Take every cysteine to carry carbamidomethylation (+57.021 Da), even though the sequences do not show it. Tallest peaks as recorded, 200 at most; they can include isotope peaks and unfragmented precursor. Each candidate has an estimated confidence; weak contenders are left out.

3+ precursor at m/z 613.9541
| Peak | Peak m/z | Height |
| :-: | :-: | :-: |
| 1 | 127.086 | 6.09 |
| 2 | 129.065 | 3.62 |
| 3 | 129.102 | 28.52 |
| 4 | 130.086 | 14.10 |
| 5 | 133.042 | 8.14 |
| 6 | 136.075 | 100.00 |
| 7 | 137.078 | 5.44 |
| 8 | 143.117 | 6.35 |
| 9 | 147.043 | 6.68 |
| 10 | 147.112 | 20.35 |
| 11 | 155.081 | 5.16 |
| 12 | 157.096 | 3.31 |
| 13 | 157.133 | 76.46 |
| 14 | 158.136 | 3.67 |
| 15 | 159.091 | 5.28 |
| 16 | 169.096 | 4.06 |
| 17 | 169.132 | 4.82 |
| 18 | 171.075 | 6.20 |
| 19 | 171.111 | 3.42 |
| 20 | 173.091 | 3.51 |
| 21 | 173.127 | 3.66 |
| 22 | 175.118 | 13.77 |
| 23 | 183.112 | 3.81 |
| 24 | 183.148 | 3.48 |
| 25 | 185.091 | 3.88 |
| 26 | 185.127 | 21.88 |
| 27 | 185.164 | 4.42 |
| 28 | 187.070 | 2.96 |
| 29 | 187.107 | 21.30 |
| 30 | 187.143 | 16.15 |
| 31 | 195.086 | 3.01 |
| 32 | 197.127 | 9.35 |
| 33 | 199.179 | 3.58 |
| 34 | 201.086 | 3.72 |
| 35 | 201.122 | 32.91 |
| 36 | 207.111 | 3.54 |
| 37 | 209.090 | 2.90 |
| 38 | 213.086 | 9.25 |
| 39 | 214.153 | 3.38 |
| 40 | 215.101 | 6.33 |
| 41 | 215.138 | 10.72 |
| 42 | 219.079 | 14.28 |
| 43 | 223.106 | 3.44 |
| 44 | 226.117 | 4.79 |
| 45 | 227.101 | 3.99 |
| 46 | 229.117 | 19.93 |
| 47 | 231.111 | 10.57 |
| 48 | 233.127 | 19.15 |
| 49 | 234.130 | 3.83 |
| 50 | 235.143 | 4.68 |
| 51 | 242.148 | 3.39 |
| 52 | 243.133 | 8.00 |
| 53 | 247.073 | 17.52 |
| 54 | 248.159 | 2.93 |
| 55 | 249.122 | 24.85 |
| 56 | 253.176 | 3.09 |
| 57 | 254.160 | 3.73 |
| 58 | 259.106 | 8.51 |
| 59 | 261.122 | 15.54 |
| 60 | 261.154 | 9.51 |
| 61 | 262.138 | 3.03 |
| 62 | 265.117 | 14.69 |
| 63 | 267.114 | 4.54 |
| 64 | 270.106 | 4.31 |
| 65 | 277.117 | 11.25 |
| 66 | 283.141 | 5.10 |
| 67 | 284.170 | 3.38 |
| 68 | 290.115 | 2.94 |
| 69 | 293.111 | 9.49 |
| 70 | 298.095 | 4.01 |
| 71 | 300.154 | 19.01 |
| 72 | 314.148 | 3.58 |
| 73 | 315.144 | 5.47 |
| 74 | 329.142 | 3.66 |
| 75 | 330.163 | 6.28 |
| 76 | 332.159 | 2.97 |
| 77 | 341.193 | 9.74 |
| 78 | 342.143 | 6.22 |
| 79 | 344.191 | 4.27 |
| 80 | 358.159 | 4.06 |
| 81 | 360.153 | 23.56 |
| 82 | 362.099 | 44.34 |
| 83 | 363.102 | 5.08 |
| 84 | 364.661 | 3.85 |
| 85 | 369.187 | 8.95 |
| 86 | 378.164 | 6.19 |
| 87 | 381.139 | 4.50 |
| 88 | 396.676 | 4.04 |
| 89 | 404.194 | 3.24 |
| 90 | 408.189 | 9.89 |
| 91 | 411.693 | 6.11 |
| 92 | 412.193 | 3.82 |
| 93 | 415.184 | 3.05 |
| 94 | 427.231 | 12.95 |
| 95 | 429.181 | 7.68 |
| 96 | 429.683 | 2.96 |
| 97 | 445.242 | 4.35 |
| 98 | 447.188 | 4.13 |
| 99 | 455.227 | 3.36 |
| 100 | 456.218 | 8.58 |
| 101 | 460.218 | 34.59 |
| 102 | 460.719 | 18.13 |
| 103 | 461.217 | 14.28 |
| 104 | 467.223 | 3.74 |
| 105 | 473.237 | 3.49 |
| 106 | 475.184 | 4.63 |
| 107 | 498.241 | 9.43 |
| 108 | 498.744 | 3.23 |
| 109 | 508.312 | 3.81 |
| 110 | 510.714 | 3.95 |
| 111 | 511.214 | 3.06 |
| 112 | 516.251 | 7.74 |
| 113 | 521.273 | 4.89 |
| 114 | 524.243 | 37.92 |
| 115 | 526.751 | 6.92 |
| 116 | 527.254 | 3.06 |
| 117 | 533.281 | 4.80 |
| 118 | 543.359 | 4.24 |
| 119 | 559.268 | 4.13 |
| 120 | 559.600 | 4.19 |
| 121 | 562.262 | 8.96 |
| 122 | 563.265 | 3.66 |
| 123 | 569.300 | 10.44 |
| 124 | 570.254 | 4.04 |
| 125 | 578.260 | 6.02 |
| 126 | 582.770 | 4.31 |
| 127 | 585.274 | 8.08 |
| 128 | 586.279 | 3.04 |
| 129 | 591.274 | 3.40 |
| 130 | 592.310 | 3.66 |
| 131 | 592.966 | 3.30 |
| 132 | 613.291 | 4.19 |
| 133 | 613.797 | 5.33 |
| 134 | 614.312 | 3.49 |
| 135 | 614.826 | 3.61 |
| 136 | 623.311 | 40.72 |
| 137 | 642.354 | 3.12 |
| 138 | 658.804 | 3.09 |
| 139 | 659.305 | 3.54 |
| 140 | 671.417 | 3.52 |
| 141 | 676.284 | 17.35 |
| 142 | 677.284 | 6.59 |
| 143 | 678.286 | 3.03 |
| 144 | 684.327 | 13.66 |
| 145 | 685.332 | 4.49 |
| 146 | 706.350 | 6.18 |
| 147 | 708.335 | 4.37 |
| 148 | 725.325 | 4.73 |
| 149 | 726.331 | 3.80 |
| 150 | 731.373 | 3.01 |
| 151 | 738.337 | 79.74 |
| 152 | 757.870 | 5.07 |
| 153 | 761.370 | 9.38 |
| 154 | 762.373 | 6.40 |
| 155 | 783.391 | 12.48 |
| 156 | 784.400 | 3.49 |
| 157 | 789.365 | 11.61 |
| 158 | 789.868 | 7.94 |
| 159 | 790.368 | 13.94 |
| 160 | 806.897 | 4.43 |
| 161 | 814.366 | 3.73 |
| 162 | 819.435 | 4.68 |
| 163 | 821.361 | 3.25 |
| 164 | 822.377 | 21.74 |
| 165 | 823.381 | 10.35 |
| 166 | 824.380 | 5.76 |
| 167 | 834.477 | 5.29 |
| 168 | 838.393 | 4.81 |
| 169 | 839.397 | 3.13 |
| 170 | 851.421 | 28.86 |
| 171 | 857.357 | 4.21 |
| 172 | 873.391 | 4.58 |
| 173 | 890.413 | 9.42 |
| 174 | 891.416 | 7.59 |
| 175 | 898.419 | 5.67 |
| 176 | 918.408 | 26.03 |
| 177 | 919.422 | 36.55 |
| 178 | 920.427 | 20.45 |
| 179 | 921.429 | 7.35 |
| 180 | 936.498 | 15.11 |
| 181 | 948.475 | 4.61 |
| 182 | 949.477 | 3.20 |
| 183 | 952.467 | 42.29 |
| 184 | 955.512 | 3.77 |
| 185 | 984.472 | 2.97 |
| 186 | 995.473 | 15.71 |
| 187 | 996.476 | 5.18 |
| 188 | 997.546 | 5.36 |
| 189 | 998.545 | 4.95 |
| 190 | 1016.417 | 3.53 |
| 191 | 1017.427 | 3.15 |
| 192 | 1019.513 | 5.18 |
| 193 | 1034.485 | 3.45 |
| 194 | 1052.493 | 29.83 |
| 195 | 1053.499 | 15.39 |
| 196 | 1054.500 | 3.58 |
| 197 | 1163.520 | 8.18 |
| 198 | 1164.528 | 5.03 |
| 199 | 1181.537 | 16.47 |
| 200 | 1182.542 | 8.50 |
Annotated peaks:
147.112 y1 +K
284.170 y2 +H
341.193 y3 +G
456.218 y4 +D
569.300 y5 +I
684.327 y6 +D
783.391 y7 +V
898.419 y8 +D
995.473 y9 +P
498.241 y9 2+
1052.493 y10 +G
526.751 y10 2+
1181.537 y11 +E
591.274 y11 2+
185.127 b2 +AI
300.154 b3 +D
659.305 b6 +MDI
129.102 y1-H2O
130.086 y1-NH3
1034.485 y10-H2O
1163.520 y11-H2O
157.133 a2
270.106 int(GPD)
358.159 int(DIE)
362.099 int(DMD)
475.184 int(IDMD)
158.136 a2 13C
363.102 int(DMD) 13C
498.744 y9 2+ 13C
527.254 y10 2+ 13C
685.332 y6 13C
784.400 y7 13C
996.476 y9 13C
1053.499 y10 13C
1054.500 y10 13C2
1164.528 y11-H2O 13C
1182.542 y11 13C
ID: AIDMDIEGPDVDIDGHK
Est. probability: 0.99
Not ruled out: -
PTMs: none
Chemical formula: C77H122N20O30S
Monoisotopic mass: 1838.8356 Da
Matched intensity: 24%
Bond coverage: 13 of 16
Protein match: AHNAK nucleoprotein (AHNAK, A0A671VWS5)
Protein positions: 1841-1857
Organism: Sparus aurata
Precursor neutral mass: 1838.840 Da

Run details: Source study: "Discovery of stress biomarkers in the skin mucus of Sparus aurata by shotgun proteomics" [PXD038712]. Sample source (organism): Sparus aurata. Conditions of this sample: material: skin mucus; treatment: hypoxia. Enzyme used for proteolysis: trypsin. Run on Q Exactive.